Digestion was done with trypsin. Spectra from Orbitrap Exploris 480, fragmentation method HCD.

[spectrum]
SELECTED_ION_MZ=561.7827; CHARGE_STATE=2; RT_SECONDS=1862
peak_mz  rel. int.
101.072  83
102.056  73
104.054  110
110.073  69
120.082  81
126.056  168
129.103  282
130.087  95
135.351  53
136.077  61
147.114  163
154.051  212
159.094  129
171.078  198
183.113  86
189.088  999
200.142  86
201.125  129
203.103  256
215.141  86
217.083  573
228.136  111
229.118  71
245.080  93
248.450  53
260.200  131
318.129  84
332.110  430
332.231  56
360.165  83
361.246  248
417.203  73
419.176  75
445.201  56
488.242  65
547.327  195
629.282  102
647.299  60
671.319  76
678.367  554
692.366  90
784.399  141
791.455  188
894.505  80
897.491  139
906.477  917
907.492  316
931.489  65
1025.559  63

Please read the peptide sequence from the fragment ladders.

In neutral form, the 2+ precursor at m/z 561.7827 has a mass of 1121.551 Da.

Here is the y series, read from the C-terminus and starting from water plus a proton (19.018):
y1 147.114: +128.096 = K
y2 260.200: +113.086 = L/I
y3 361.246: +101.046 = T
y4 547.327: +186.081 = W
y5 678.367: +131.040 = M
y6 791.455: +113.088 = L/I
y7 906.477: +115.022 = D
Beyond the last y ion, up to the whole peptide (MH+): 216.08 = a gap (could be C + L/I, or D + T, or E + S, in either order)

Beginning at a proton (1.007), read the b ions from the N-terminus:
b2 217.083: +216.076 = a gap (could be C + L/I, or D + T, or E + S, in either order)
b3 332.110: +115.027 = D
b4 445.201: +113.091 = L/I

Result: [gap 216.076]DLMWTLK, incomplete where a mass is shown. Each L may be isoleucine.

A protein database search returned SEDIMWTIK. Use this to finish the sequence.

The gap of 216.076 is SE, calculated 216.075.
Peptide mass: 1121.543 Da (calculated).

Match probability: 0.99
Explained peaks: 147.114 [y1] | 260.200 [y2] | 361.246 [y3] | 547.327 [y4] | 678.367 [y5] | 791.455 [y6] | 906.477 [y7] | 217.083 [b2] | 332.110 [b3] | 445.201 [b4] | 129.103 [y1-H2O] | 130.087 [y1-NH3] | 189.088 [a2] | 417.203 [a4] | 201.125 [int DI-CO] | 215.141 [int TI] | 229.118 [int DI] | 245.080 [int ED] | 318.129 [int MW] | 419.176 [int MWT] | 102.056 [E immonium] | 104.054 [M immonium] | 159.094 [W immonium]